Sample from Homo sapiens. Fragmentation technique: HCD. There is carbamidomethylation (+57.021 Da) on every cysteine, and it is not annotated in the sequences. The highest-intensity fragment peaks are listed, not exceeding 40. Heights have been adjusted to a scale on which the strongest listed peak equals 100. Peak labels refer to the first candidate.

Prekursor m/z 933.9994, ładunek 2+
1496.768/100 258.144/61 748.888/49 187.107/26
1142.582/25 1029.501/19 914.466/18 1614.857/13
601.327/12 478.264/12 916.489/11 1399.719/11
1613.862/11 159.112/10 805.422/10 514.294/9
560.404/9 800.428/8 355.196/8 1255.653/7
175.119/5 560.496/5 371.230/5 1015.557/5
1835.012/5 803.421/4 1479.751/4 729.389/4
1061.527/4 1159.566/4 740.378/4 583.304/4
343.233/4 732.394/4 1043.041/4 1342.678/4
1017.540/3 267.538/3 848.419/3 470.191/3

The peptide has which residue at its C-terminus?
Arginine, i.e. R.

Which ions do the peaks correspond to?
175.119 -> y1, 514.294 -> y4, 601.327 -> y5, 729.389 -> y6, 800.428 -> y7, 914.466 -> y8, 1029.501 -> y9, 1142.582 -> y10, 1255.653 -> y11, 1342.678 -> y12, 1399.719 -> y13, 1496.768 -> y14, 748.888 -> y14++, 805.422 -> y15++, 187.107 -> b2, 258.144 -> b3, 371.230 -> b4, 1479.751 -> y14-NH3, 740.378 -> y14-NH3++, 159.112 -> a2, 343.233 -> a4, 355.196 -> internal-LPGS, 583.304 -> internal-PGSILD

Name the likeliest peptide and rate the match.
SVALPGSILDNAQSPELR
Est. probability: 99%
Could also be: nothing close

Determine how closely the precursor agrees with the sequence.
The expected m/z is 933.9996, making the error -0.2 ppm.

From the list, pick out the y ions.
y1, y4, y5, y6, y7, y8, y9, y10, y11, y12, y13, y14 and y15.

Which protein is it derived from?
28S rRNA (uridine-N(3))-methyltransferase (SPOUT1, Q5T280), residues 76 to 93.